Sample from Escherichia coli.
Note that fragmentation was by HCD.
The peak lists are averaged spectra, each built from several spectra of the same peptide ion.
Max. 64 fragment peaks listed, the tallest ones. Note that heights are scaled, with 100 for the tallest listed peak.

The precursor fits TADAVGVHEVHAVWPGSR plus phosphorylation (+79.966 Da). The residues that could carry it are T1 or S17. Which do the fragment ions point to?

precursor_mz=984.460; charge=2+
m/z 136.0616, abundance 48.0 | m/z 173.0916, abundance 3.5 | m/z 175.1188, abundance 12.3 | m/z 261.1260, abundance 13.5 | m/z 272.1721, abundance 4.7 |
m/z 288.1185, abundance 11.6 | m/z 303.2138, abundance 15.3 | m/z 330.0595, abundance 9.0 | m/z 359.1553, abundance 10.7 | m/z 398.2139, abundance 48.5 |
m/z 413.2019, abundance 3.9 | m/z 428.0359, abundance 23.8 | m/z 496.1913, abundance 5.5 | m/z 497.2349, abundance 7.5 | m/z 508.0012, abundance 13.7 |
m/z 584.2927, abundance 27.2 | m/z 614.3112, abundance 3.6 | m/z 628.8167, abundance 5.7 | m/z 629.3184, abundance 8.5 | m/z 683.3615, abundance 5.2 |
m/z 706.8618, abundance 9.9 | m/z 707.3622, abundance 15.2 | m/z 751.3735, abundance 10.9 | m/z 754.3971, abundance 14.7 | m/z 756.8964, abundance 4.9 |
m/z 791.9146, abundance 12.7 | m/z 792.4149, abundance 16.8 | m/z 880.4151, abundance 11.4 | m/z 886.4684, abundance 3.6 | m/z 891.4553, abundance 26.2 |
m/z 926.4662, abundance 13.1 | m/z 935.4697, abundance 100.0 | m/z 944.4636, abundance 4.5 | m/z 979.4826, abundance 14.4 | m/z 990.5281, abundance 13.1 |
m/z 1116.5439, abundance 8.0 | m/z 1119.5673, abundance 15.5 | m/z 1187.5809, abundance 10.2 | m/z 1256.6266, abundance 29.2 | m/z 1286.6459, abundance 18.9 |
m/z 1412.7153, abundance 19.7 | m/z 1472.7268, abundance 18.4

The modification sits at S17, so the peptide is TADAVGVHEVHAVWPGS[+79.9663]R. There is a fit between b10 at 979.4826, b13 at 1286.6459 and b14 at 1472.7268 and S17, and none between b10 at 979.4826, b13 at 1286.6459 and b14 at 1472.7268 and T1.

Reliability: confident
Fragment ions: {"b2": 173.0916, "y1": 175.1188, "b3": 288.1185, "b4": 359.1553, "y4-H3PO4": 398.2139, "y4": 496.1913, "b6-H2O": 497.2349, "y5-H3PO4": 584.2927, "b7": 614.3112, "y11-H3PO4^2+": 628.8167, "y11-H3PO4^2+ 13C": 629.3184, "y6-H3PO4": 683.3615, "y13-H3PO4^2+": 706.8618, "y13-H3PO4^2+ 13C": 707.3622, "b8": 751.3735, "y7-H3PO4": 754.3971, "y15-H3PO4^2+": 791.9146, "y15-H3PO4^2+ 13C": 792.4149, "b9": 880.4151, "y8-H3PO4": 891.4553, "precursor-H3PO4^2+": 935.4697, "b10": 979.4826, "y9-H3PO4": 990.5281, "b11": 1116.5439, "y10-H3PO4": 1119.5673, "b12": 1187.5809, "y11-H3PO4": 1256.6266, "b13": 1286.6459, "y13-H3PO4": 1412.7153, "b14": 1472.7268}